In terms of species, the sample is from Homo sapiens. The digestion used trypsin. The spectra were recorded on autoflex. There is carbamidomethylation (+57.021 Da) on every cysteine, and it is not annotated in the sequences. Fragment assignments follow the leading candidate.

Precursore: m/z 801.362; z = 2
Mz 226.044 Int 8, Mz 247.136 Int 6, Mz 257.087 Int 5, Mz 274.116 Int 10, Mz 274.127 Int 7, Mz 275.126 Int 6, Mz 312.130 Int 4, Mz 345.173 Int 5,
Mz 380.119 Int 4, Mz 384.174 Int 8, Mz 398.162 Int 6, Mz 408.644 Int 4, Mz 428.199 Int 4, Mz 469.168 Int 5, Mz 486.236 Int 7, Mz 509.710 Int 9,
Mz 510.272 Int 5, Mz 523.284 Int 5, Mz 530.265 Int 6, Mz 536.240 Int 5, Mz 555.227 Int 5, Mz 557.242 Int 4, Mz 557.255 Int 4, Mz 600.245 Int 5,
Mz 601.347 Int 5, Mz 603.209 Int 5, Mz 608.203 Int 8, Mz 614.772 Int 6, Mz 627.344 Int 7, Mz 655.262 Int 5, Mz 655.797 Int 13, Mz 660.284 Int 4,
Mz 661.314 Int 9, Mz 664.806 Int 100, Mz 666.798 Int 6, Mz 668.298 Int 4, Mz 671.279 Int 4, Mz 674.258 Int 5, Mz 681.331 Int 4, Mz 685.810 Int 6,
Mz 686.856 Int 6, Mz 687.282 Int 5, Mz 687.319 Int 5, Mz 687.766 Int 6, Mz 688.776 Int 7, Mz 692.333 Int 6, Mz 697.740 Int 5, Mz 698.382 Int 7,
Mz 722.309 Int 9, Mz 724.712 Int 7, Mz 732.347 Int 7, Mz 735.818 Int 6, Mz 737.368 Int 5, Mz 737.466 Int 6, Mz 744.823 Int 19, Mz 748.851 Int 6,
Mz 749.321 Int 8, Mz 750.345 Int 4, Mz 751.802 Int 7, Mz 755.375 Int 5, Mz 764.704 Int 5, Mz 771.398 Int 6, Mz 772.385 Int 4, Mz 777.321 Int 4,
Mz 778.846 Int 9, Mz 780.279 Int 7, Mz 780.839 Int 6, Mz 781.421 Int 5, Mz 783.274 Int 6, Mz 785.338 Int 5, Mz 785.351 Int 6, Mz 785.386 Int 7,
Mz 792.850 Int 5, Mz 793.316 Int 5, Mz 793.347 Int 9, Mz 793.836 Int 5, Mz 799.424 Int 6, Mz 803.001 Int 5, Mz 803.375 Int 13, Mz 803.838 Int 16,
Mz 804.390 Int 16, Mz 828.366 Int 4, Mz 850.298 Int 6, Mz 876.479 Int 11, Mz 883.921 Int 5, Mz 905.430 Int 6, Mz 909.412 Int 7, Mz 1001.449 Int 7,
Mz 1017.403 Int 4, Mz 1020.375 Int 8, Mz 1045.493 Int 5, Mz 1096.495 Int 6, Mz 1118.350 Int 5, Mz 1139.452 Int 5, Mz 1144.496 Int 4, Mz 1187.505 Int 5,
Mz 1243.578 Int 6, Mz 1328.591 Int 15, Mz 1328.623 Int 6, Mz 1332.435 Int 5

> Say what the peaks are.
| m/z | ion |
|---|---|
| 274.13 | b2 |
| 428.20 | b4 |
| 557.24 | b5 |
| 655.80 | y12-H2O++ |
| 661.31 | y5 |
| 664.81 | y12++ |
| 671.28 | b6 |
| 732.35 | y6 |
| 735.82 | y13-H2O++ |
| 744.82 | y13++ |
| 785.39 | y7-H2O |
| 792.85 | prec-NH3++ |
| 803.38 | y7 |
| 1045.49 | y9 |
| 1328.62 | y12 |

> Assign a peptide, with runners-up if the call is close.
ICPGENQAAEDELR
Est. probability: 0.99

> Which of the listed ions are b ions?
b2, b4, b5 and b6.